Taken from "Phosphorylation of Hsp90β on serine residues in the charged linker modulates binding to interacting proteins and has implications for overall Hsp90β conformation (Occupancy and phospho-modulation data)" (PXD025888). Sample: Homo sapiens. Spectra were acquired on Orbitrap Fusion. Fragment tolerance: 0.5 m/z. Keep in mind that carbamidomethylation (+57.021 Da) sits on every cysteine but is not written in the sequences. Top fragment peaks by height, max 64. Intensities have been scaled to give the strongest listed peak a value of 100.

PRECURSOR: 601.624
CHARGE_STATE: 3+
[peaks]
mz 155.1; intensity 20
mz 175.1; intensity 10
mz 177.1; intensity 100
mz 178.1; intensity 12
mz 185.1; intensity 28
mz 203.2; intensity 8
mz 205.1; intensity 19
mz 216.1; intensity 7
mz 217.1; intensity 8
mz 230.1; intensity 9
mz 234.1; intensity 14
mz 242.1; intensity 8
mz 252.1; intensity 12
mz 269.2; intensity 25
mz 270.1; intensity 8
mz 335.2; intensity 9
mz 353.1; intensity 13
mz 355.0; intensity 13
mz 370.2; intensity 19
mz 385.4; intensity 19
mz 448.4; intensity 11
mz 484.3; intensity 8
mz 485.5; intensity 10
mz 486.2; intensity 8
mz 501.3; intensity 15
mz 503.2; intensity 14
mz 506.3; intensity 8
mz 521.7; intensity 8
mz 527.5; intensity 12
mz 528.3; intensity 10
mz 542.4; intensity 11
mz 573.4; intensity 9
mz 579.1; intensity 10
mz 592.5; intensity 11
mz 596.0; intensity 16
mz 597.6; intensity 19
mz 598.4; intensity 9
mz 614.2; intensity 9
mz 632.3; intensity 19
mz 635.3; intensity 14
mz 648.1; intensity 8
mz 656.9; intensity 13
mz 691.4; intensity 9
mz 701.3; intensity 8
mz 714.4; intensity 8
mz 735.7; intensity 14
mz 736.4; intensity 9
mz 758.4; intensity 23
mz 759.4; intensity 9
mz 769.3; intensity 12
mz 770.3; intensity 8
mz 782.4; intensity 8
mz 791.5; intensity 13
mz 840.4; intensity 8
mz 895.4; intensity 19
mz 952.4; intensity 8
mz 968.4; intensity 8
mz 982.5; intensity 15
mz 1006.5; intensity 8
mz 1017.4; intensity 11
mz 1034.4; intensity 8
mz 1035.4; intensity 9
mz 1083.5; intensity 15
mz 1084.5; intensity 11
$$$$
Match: GFQGTTQTSHGSLMTNK(+8)
How sure: secure, 99%
Mods: a heavy SILAC label on K17; Molecular formula: C68[13C]6H119N21[15N]2O27S; Monoisotopic mass: 1801.8508 Da; Backbone bonds with an ion: 13 of 16; From protein: Terminal nucleotidyltransferase 4B (TENT4B, Q8NDF8); Position in protein: 527-543; Residues whose order the peaks leave open: G1-F2, G4-T5, T6-Q7
Fragment annotation: y1 = 155.1 | a2 = 177.1 | b2 = 205.1 | y2-17 = 252.1 | y2 = 269.2 | y3 = 370.2 | y8(2+) = 448.4 | y4 = 501.3 | y10(2+) = 542.4 | y5 = 614.2 | y12(2+) = 656.9 | y6 = 701.3 | y14(2+) = 735.7 | y7 = 758.4 | y7 isotope = 759.4 | y8 = 895.4 | y9 = 982.5 | y10 = 1083.5